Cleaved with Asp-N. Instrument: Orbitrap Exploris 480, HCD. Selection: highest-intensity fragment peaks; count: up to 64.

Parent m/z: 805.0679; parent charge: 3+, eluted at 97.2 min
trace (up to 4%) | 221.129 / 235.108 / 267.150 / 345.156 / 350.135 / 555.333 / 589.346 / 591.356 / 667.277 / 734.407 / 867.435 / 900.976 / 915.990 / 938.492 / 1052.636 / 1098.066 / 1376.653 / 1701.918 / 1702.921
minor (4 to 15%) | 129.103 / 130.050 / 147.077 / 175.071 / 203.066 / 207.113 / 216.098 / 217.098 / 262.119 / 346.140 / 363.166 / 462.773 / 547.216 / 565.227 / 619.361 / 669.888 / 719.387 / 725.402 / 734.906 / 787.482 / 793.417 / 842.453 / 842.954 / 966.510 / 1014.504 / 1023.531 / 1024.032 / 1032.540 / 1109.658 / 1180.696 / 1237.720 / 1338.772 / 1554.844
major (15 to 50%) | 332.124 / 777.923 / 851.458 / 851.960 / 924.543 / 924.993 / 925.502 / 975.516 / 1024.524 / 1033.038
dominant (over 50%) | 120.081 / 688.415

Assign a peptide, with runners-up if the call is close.
DSFNTFFSETGAGKHVPRAVFV (99%)

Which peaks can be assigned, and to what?
591.356 (y5), 688.415 (y6), 787.482 (y7), 924.543 (y8), 462.773 (y8²⁺), 1052.636 (y9), 1109.658 (y10), 555.333 (y10²⁺), 1180.696 (y11), 1237.720 (y12), 619.361 (y12²⁺), 1338.772 (y13), 669.888 (y13²⁺), 734.407 (y14²⁺), 1554.844 (y15), 777.923 (y15²⁺), 1701.918 (y16), 851.458 (y16²⁺), 924.993 (y17²⁺), 975.516 (y18²⁺), 1032.540 (y19²⁺), 203.066 (b2), 350.135 (b3), 565.227 (b5), 725.402 (y14-H2O²⁺), 842.453 (y16-H2O²⁺), 915.990 (y17-H2O²⁺), 966.510 (y18-H2O²⁺), 1023.531 (y19-H2O²⁺), 1024.032 (y19-NH3²⁺), 332.124 (b3-H2O), 547.216 (b5-H2O), 175.071 (a2), 207.113 (int(SF-CO)), 216.098 (int(NT)), 217.098 (int(SF-H2O)), 235.108 (int(SF)), 262.119 (int(FN)), 345.156 (int(FNT-H2O)), 363.166 (int(FNT)), 120.081 (imm F), 734.906 (y14²⁺+i), 842.954 (y16-H2O²⁺+i), 851.960 (y16²⁺+i), 925.502 (y17²⁺+i), 1033.038 (y19²⁺+i), 1702.921 (y16+i)

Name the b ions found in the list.
b2, b3 and b5.

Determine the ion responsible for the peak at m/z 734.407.
The signal at m/z 734.407 is annotated y14²⁺: the last 14 residues (ETGAGKHVPRAVFV), charge 2+.

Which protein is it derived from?
Tubulin alpha chain (LOC113497986, A0A2H4WW89), residues 47 to 68 (not unique: other genes encoding it, 1).

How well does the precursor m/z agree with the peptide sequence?
theoretical_mz=805.0694; error=-1.8 ppm.